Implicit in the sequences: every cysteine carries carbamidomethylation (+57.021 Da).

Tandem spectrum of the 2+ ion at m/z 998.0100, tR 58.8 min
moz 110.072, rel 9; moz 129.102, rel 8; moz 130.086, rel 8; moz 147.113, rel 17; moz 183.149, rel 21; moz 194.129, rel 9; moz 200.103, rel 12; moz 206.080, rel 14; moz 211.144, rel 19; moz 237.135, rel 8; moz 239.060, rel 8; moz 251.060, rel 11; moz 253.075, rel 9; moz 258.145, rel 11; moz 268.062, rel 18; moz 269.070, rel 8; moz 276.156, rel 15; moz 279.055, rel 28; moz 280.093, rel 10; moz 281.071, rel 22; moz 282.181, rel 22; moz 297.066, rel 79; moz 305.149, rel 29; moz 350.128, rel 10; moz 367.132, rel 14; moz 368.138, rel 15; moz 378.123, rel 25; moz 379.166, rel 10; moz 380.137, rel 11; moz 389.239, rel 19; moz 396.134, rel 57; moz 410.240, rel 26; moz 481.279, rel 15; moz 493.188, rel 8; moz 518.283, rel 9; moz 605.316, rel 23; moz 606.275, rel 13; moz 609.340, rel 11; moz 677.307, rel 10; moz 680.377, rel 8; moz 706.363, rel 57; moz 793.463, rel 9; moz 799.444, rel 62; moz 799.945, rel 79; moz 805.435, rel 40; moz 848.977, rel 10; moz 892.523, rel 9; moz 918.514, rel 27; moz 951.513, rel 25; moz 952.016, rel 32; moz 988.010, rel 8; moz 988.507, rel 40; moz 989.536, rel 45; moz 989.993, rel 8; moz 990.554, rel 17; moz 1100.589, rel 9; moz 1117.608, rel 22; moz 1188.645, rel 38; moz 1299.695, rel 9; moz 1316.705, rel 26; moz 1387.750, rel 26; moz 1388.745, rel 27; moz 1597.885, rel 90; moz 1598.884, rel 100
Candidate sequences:
1) CHVPLAQAQALVTSELEK selected as M+1 [good, 90%]
PTMs: only the fixed ones
Calculated monoisotopic mass: 1993.0303 Da
Cleavages seen: 14 of 17
Source protein: Protein FAM136A (FAM136A, Q96C01)
Position in protein: 57-74
Precursor neutral mass: 1994.005 Da (M+1 peak)
Residues the ladder does not order: C1-H2, P4-L5, Q9-A10
Peak annotations: 110.072 imm(H); 129.102 y1-18; 130.086 y1-17; 147.113 y1; 183.149 PL-28 internal; 200.103 AQ internal; 211.144 PL internal; 237.135 HV internal; 258.145 y2-18; 276.156 y2; 282.181 PLA internal; 389.239 y3; 410.240 PLAQ internal; 481.279 PLAQA internal; 518.283 y4; 605.316 y5; 609.340 PLAQAQ internal; 706.363 y6; 799.444 y15^2+; 799.945 y15^2+ iso1; 805.435 y7; 848.977 y16^2+; 918.514 y8; 988.507 precursor-18^2+; 1100.589 y10-17; 1117.608 y10; 1188.645 y11; 1299.695 y12-17; 1316.705 y12; 1387.750 y13; 1388.745 y13 iso1; 1597.885 y15; 1598.884 y15 iso1

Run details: The material is from Homo sapiens. Digestion of the proteins employed trypsin. The technique used to fragment the peptides was HCD.